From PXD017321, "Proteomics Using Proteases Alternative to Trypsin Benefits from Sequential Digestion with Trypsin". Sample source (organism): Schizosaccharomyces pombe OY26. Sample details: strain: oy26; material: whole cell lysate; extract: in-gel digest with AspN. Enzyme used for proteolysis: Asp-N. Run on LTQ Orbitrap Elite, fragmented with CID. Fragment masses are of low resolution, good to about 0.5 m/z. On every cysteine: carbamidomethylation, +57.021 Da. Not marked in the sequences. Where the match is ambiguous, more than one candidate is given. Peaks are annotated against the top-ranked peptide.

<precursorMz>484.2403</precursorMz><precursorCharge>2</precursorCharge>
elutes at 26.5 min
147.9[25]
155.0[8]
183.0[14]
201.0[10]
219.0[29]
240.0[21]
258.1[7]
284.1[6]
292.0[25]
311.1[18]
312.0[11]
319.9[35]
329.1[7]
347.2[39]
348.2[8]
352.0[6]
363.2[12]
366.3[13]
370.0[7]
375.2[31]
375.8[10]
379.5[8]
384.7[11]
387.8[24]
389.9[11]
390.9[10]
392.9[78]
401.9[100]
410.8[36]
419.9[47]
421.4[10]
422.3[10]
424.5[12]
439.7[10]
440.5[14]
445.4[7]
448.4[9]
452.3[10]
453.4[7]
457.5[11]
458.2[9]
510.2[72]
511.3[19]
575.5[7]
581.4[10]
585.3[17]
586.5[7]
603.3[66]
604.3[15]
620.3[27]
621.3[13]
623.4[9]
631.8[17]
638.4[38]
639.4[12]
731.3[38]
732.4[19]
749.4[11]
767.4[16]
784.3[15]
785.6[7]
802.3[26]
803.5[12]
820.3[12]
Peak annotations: {"147.9": "y1 +E", "219.0": "y2 +A", "347.2": "y3 +K", "510.2": "y4 +Y", "638.4": "y5 +K", "319.9": "y5^2", "767.4": "y6 +E", "419.9": "y7^2 +A", "201.0": "b2 +EA", "458.2": "b4 +EK", "749.4": "b6 +YK", "820.3": "b7 +A", "329.1": "y3-H2O", "620.3": "y5-H2O", "183.0": "b2-H2O", "603.3": "b5-H2O", "731.3": "b6-H2O", "802.3": "b7-H2O", "375.2": "b6^2 or y6-H2O^2", "410.8": "b7^2 or y7-H2O^2", "511.3": "y4 M+1", "639.4": "y5 M+1", "803.5": "b7-H2O M+1"}
Candidate: EAEKYKAE, almost certain, 99%
Modified residues: none
Chemical formula: C42H66N10O16
Theoretical neutral mass: 966.4658 Da
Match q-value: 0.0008
Measured neutral mass: 966.466 Da
Residues the ladder does not order: none